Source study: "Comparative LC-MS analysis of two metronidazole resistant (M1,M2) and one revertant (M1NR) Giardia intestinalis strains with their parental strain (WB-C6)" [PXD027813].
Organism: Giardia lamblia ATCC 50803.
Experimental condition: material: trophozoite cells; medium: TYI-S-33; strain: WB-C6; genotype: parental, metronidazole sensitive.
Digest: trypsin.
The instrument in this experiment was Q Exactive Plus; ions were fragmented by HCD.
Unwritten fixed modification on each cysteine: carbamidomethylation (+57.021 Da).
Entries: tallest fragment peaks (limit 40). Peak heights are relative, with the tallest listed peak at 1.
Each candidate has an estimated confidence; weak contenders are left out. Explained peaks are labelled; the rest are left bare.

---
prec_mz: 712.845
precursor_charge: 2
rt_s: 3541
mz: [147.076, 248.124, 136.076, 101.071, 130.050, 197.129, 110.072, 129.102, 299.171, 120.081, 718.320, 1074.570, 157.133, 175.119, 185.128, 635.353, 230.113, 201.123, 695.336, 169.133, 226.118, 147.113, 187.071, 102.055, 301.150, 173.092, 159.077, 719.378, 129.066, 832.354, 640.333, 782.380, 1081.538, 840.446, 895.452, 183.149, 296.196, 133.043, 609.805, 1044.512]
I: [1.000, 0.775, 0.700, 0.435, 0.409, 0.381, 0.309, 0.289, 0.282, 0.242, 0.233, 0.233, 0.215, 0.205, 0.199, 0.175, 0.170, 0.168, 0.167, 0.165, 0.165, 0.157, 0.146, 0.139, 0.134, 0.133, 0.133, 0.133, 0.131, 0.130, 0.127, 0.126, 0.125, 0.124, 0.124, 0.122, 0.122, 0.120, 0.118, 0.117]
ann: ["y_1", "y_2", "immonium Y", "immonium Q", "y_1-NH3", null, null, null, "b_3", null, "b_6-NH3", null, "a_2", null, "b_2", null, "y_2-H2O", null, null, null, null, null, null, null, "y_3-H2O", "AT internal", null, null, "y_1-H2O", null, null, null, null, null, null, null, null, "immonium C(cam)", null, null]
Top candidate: IANLCYAQATATQ
Confidence: 70%
Other candidates: none of these (30%)